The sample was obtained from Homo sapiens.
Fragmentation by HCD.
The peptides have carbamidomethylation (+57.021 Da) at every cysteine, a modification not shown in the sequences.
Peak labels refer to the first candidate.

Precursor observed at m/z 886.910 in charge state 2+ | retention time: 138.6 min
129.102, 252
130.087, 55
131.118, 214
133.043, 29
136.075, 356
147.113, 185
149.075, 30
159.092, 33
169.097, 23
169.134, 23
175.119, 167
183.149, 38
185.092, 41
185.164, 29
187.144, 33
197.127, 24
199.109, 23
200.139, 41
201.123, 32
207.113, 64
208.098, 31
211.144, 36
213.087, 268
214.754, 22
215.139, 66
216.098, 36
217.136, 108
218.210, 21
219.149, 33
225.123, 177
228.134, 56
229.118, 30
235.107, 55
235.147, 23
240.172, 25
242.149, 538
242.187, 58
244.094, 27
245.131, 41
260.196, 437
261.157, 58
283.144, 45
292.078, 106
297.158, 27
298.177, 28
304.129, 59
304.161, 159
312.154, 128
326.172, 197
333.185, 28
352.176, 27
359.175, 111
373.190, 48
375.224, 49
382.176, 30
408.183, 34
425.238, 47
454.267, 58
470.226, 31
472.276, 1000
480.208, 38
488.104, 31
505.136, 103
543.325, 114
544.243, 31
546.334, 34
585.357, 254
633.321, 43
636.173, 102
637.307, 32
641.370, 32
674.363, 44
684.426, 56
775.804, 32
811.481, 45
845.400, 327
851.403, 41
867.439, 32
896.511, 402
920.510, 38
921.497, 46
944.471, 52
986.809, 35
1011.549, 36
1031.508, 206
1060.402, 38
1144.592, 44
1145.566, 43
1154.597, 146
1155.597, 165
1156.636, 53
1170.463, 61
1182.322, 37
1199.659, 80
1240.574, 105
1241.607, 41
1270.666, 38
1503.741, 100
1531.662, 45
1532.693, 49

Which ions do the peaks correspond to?
y1+ +K = 147.11, y2+ +L = 260.20, y3+ +D = 375.22, y4+ +P = 472.28, y5+ +L = 585.36, y6+ +V = 684.43, y8+ +PD = 896.51, y9+ +D = 1011.55, y13+ = 1531.66, b2+ +LQ = 242.15, b3+ +M = 373.19, y1-H2O+ = 129.10, y1-NH3+ = 130.09, y2-H2O+ = 242.19, y4-H2O+ = 454.27, b2-NH3+ = 225.12, b10-H2O+ = 1170.46, internal-PDV = 312.15, internal-LPD = 326.17, internal-PDVL = 425.24, internal-CNDD = 505.14, C(cam) immonium = 133.04

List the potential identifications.
LQMCNDDPDVLPDLK
Match confidence: 99%
Next best: nothing close

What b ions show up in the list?
b2 and b3.

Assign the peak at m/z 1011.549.
m/z 1011.549: y9+, the last 9 residues (DPDVLPDLK), charge 1+.

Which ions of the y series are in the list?
y1, y2, y3, y4, y5, y6, y8, y9 and y13.